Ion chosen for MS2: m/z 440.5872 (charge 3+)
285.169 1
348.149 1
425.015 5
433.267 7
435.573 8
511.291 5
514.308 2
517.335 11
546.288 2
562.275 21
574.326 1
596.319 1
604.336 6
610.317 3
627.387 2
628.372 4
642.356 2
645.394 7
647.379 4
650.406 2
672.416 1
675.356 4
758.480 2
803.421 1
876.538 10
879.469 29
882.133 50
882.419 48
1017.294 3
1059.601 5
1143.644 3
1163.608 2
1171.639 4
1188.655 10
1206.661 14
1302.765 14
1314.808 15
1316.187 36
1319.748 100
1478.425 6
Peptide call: RQYNIQKKEI
Confidence: 0.99
Modifications: none
Precursor error: +3.1 ppm
Share of listed intensity explained: 38%
Bonds covered: 6 of 9
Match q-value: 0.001
Species: Homo sapiens
Residues whose order the peaks leave open: R1-Q2, Y3-N4
Matched peaks:
  517.335 y4
  645.394 y5
  758.480 y6
  285.169 b2
  562.275 b4
  675.356 b5
  803.421 b6
  1059.601 b8
  1188.655 b9
  627.387 y5-H2O
  628.372 y5-NH3
  1171.639 b9-NH3
  1319.748 precursor

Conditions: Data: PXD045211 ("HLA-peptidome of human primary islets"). Biological source: Homo sapiens. The sample: material: pancreatic islets; clinical group: non-diabetic donor; treatment: none (untreated); extract: HLA class I-bound peptides (W6/32 immunoprecipitation). These are peptides measured without any protease digest. The instrument used was timsTOF SCP.